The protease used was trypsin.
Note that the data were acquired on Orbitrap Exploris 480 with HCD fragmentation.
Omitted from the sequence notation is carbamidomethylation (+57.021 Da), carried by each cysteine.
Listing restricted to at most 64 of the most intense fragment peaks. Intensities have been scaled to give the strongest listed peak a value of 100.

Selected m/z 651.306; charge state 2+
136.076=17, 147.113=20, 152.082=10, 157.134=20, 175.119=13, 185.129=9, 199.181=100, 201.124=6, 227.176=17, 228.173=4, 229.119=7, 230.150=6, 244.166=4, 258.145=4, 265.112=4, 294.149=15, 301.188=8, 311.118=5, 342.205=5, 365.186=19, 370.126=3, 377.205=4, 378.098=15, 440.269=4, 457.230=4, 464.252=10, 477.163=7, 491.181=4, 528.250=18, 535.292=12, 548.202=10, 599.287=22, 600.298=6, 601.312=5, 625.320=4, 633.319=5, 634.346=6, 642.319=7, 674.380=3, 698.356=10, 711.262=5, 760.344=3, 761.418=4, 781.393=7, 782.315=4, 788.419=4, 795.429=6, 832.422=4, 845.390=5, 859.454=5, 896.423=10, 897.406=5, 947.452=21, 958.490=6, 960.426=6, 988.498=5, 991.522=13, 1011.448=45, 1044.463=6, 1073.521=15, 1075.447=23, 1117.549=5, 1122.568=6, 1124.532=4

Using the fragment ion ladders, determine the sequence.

Precursor m/z = 651.306, charge = 2+, neutral mass = 1300.597 Da.

y-ion series, C-terminus onward, starting at 19.018 (water plus a proton):
y1 147.113: +128.095 = K
y2 294.149: +147.036 = M(+15.99)
y3 365.186: +71.037 = A
y4 528.250: +163.064 = Y
y5 599.287: +71.037 = A
y6 698.356: +99.069 = V
y7 845.390: +147.034 = M(+15.99)
y8 960.426: +115.036 = D
y9 1075.447: +115.021 = D
Mass difference, last y ion to MH+: 226.16 = a mass that would fit L/I + L/I

For the b series, read from the N-terminus and start from a proton (1.007):
b2 227.176: +226.169 = a mass that would fit L/I + L/I
b3 342.205: +115.029 = D
b4 457.230: +115.025 = D

Putting the steps together: [226.169 Da]DDM(+15.99)VAYAM(+15.99)K. This is not a full sequence.

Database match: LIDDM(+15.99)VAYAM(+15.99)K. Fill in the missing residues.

Gap 226.169 -> LI (226.168)
Calculated mass 1300.604 Da; observed 1300.597 Da.

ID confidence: fairly high
Explained peaks:
* 136.08 = imm(Y)
* 147.11 = y1+
* 199.18 = a2+
* 201.12 = ID-CO internal
* 227.18 = b2+
* 229.12 = ID internal
* 230.15 = y2-CH4SO+
* 294.15 = y2+
* 301.19 = y3-CH4SO+
* 342.21 = b3+
* 365.19 = y3+
* 378.10 = DDM(+15.99) internal
* 457.23 = b4+
* 464.25 = y4-CH4SO+
* 477.16 = DDM(+15.99)V internal
* 491.18 = IDDM(+15.99) internal
* 528.25 = y4+
* 535.29 = y5-CH4SO+
* 599.29 = y5+
* 698.36 = y6+
* 781.39 = y7-CH4SO+
* 845.39 = y7+
* 896.42 = y8-CH4SO+
* 960.43 = y8+
* 1011.45 = y9-CH4SO+
* 1075.45 = y9+
* 1124.53 = y10-CH4SO+